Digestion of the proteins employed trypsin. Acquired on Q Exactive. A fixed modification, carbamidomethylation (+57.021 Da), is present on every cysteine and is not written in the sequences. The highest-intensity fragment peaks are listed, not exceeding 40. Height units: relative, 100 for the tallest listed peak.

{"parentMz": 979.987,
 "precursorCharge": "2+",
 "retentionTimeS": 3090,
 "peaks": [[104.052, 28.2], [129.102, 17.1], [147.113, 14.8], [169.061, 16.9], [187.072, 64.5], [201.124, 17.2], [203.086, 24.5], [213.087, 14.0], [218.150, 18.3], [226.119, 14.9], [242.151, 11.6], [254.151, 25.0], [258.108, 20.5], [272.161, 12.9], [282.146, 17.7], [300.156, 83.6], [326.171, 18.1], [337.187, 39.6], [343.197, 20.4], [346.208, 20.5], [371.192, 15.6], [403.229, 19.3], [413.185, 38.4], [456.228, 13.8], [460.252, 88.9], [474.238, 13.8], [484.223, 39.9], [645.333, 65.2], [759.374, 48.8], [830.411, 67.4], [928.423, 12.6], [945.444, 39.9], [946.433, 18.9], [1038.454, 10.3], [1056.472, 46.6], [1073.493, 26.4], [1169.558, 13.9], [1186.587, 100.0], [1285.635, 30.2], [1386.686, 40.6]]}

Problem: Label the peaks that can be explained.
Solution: y1 = 147.113; y2 = 218.150; y4 = 346.208; y5 = 403.229; y6 = 460.252; y8 = 645.333; y9 = 759.374; y10 = 830.411; y11 = 945.444; y12 = 1073.493; y13 = 1186.587; y14 = 1285.635; y15 = 1386.686; b2 = 187.072; b3 = 300.156; y1-H2O = 129.102; y2-NH3 = 201.124; y11-NH3 = 928.423; y12-NH3 = 1056.472; y13-NH3 = 1169.558; b2-H2O = 169.061; b3-H2O = 282.146; b4-H2O = 413.185; b5-H2O = 484.223; a3 = 272.161; internal MA = 203.086; internal LQ = 242.151; internal AATV = 343.197; imm M = 104.052

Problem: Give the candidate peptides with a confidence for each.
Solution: EGLMAATVLQDANGQGGGAAK - near certain